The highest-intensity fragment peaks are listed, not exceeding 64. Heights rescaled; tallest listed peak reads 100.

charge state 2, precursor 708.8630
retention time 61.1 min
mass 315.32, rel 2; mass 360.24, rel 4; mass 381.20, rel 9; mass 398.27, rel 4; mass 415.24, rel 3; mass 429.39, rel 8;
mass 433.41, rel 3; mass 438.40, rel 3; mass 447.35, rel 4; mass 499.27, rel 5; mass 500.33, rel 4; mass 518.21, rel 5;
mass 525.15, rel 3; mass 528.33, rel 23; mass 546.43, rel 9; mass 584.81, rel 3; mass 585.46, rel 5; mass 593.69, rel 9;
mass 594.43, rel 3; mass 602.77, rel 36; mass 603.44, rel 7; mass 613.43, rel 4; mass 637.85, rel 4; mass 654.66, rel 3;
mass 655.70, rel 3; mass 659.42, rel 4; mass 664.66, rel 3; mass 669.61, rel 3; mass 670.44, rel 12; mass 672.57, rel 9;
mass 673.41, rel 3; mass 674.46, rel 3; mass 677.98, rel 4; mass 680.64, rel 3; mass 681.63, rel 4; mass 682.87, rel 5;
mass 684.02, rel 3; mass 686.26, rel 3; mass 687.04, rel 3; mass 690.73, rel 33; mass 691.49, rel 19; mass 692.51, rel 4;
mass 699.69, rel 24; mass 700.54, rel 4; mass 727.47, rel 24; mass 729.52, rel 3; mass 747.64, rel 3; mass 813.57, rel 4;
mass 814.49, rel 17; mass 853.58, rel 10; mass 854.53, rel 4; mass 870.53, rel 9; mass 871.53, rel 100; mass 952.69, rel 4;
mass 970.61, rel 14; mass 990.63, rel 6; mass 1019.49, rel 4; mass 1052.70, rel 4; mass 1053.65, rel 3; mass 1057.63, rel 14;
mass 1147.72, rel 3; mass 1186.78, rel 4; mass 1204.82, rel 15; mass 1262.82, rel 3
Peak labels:
  398.27 y4
  429.39 b4-H2O
  447.35 b4
  499.27 y5
  528.33 b5-H2O
  546.43 b5
  585.46 b6-H2O
  602.77 y13^2+
  603.44 b6
  613.43 y6
  659.42 y14^2+
  670.44 y7
  672.57 b7-H2O
  673.41 b7-H2O 13C
  727.47 y8
  729.52 b8-H2O
  747.64 b8
  814.49 y9
  853.58 y10-H2O
  871.53 y10
  970.61 y11
  1057.63 y12
  1147.72 b13
  1204.82 y13
  1262.82 b14
Best match: VIFSVGSGGNTGADK[+8.0142] 0.99
Modifications: a heavy SILAC label on K15; Elemental formula: C54[13C]6H97N15[15N]2O22; Precursor error: -1.5 ppm; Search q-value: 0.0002; Protein match: Uncharacterized protein (NWMN_2048, A0A0H3KI18); Residues: 70-84

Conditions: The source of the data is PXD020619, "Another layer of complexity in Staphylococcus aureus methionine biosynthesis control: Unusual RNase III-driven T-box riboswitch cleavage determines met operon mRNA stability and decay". Sample source (organism): Staphylococcus aureus subsp. aureus str. Newman. Proteins were cut into peptides with trypsin. Frag. method: CID. The fragment scans are low resolution (about ±0.5 m/z).